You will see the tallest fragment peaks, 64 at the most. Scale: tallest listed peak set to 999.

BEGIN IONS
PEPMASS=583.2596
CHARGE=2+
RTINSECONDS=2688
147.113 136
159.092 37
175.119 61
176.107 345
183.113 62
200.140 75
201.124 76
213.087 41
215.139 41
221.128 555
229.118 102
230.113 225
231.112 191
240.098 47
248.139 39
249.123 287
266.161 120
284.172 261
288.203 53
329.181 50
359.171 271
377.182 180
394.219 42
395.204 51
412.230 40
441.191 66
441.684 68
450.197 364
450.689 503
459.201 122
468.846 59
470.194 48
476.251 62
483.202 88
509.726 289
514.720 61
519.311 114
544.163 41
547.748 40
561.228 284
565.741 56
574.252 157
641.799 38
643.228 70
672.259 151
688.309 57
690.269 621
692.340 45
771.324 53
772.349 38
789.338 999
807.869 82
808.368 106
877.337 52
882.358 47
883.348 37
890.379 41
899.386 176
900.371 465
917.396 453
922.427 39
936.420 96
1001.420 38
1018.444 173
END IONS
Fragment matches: y1 +K at 147.113; y2 +H at 284.172; y3 +Q at 412.230; y4 +C[Methylthio] at 561.228; y5 +E at 690.269; y6 +V at 789.338; y7 +Q at 917.396; y7^2+ at 459.201; y8 +T at 1018.444; y8^2+ at 509.726; b2 +FT at 249.123; b3 +Q at 377.182; b4 +V at 476.251; y2-H2O at 266.161; y3-H2O at 394.219; y3-NH3 at 395.204; y5-H2O at 672.259; y6-H2O at 771.324; y7-H2O at 899.386; y7-NH3 at 900.371; y7-H2O^2+ at 450.197; y7-NH3^2+ at 450.689; y8-NH3 at 1001.420; b2-H2O at 231.112; b3-H2O at 359.171; a2 at 221.128; p-H2O^2+ at 574.252; int. VE-CO at 201.124; int. VE at 229.118; int. TQ at 230.113; int. TQV at 329.181; int. EC[Methylthio]QH at 544.163
Sequence: FTQVEC[Methylthio]QHK
Confidence in the match: firm
Close rivals: none close
Calculated monoisotopic mass: 1164.5056 Da
Intensity explained: 78%
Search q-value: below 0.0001
From protein: Telomere-associated protein RIF1 (Rif1, Q6PR54)
Position in protein: 1687-1695
Neutral mass: 1164.505 Da

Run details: Sample organism: Mus musculus. The sample: strain: TSGFP trophoblast stem cell line; material: trophoblast stem cells; genotype: Tbl1x-3xFlag overexpression; treatment: PD0325901; dose: 3 µM; extract: anti-FLAG co-immunoprecipitation of nuclear extract, on-bead digest; method: Orbitrap Fusion Lumos. Proteolysis: trypsin. The fragmentation method was HCD.